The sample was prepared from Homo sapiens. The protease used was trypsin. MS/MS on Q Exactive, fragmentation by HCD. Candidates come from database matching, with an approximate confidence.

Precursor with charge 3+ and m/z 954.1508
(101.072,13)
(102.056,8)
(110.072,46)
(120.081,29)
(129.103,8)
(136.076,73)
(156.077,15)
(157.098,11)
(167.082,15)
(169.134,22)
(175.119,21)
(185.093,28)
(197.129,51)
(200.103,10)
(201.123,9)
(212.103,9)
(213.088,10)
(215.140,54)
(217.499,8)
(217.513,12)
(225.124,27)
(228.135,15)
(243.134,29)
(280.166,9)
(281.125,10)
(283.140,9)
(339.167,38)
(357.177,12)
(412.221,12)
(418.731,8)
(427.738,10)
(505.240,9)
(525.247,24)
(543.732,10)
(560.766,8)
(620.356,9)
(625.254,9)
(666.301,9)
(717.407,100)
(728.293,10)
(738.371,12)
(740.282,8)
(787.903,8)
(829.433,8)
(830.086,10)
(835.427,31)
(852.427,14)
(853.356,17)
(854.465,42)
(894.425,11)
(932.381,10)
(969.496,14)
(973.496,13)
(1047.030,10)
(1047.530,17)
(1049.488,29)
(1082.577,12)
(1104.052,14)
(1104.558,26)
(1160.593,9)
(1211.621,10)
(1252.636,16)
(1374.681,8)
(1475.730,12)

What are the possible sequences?
  ELNPSLNFK(gg)EVTYELDHPGFQIR, 99%

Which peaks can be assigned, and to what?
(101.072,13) imm Q
(102.056,8) a1
(110.072,46) imm H
(120.081,29) imm F
(129.103,8) ?
(136.076,73) imm Y
(156.077,15) ?
(157.098,11) internal PS-CO
(167.082,15) internal PS-H2O
(169.134,22) ?
(175.119,21) y1
(185.093,28) internal PS
(197.129,51) ?
(200.103,10) ?
(201.123,9) internal SL
(212.103,9) internal NP
(213.088,10) ?
(215.140,54) a2
(217.499,8) ?
(217.513,12) ?
(225.124,27) b2-H2O
(228.135,15) internal LN
(243.134,29) b2
(280.166,9) ?
(281.125,10) ?
(283.140,9) ?
(339.167,38) b3-H2O
(357.177,12) b3
(412.221,12) internal LNPS
(418.731,8) ?
(427.738,10) y7++
(505.240,9) ?
(525.247,24) ?
(543.732,10) ?
(560.766,8) ?
(620.356,9) y5
(625.254,9) ?
(666.301,9) ?
(717.407,100) y6
(728.293,10) ?
(738.371,12) y12++
(740.282,8) ?
(787.903,8) y13++
(829.433,8) ?
(830.086,10) ?
(835.427,31) y20+++
(852.427,14) y14++
(853.356,17) ?
(854.465,42) y7
(894.425,11) ?
(932.381,10) ?
(969.496,14) y8
(973.496,13) y15++
(1047.030,10) y16++
(1047.530,17) y16++ M+1
(1049.488,29) ?
(1082.577,12) y9
(1104.052,14) y17++
(1104.558,26) y17++ M+1
(1160.593,9) y18++
(1211.621,10) y10
(1252.636,16) y20++
(1374.681,8) y11
(1475.730,12) y12